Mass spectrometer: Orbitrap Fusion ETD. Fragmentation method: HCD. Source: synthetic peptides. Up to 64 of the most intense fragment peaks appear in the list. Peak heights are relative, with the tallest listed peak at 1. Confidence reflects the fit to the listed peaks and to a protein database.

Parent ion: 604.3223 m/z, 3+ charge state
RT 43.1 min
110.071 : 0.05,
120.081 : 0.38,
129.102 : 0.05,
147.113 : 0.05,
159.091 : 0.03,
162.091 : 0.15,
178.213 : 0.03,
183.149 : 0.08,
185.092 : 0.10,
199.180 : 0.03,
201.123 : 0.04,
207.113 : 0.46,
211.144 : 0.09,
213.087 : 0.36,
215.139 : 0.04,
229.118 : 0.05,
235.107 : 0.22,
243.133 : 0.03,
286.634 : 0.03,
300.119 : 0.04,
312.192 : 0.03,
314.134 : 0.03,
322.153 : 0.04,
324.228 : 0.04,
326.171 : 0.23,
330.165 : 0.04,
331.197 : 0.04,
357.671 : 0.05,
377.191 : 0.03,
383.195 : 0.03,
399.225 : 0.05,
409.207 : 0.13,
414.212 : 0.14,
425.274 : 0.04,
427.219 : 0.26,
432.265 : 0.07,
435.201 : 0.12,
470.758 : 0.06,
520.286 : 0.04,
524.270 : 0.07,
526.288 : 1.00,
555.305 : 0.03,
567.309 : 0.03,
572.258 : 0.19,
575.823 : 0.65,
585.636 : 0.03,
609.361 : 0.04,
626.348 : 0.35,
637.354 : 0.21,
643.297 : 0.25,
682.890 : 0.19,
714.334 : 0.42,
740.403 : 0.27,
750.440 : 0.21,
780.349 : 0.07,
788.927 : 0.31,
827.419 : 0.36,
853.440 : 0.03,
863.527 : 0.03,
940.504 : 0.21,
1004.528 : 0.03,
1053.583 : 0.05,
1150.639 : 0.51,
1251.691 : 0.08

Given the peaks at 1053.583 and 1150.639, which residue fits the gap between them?
Observed 97.056, residue mass 97.053, matched to proline (P).

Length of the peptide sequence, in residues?
A total of 16 residues.

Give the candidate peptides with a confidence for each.
FSPDITPIILAAHC(cam)QK
ID confidence: 0.99

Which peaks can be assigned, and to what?
110.071 = H immonium, 120.081 = F immonium, 129.102 = y1-H2O, 147.113 = y1, 183.149 = PI-CO internal, 185.092 = SP internal, 201.123 = DI-CO internal, 207.113 = a2, 211.144 = PI internal, 213.087 = PD internal, 215.139 = IT internal, 229.118 = DI internal, 235.107 = b2, 286.634 = y4^2, 300.119 = SPD internal, 312.192 = ITP internal, 322.153 = y5^2, 324.228 = PII internal, 326.171 = PDI internal, 330.165 = DIT internal, 357.671 = y6^2, 414.212 = y7^2, 425.274 = ITPI internal, 427.219 = PDIT internal, 435.201 = y3, 470.758 = y8^2, 524.270 = PDITP internal, 526.288 = y14^3, 555.305 = y15^3, 567.309 = y10-NH3^2, 572.258 = y4, 575.823 = y10^2, 626.348 = y11^2, 637.354 = PDITPI internal, 643.297 = y5, 682.890 = y12^2, 714.334 = y6, 740.403 = y13^2, 788.927 = y14^2, 827.419 = y7, 853.440 = b8-H2O, 940.504 = y8, 1053.583 = y9, 1150.639 = y10, 1251.691 = y11